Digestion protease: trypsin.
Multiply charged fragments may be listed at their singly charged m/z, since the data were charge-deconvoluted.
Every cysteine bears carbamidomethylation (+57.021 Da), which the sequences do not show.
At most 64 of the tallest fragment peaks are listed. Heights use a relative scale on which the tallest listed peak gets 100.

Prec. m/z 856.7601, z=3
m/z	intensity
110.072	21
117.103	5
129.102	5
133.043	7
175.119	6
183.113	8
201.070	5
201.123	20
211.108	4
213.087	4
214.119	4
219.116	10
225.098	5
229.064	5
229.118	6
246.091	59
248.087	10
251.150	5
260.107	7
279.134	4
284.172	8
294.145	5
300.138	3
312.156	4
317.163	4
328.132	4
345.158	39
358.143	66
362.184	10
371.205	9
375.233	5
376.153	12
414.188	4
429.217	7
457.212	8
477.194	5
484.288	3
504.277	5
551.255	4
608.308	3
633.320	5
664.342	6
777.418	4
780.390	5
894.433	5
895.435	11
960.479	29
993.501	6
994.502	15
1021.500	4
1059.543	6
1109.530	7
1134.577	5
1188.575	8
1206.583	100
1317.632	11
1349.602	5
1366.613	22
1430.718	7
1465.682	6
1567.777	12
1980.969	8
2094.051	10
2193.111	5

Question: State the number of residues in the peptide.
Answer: A total of 22 residues.

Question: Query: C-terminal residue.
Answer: Lysine [K].

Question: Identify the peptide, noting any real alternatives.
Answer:
1. EVM[Oxidation]VLNEGIHIEEVPSEYLSHK, probability 0.99

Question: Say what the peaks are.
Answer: imm. H (110.072), y1-18 (129.102), a2 (201.123), b2-18 (211.108), b2 (229.118), y2 (284.172), b3-64 (312.156), b3-18 (358.143), y3 (371.205), b3 (376.153), b4-18 (457.212), y4 (484.288), y8 (960.479), y9 (1059.543), y11 (1317.632), y12 (1430.718), y13 (1567.777), y17 (1980.969), y18 (2094.051), y19 (2193.111)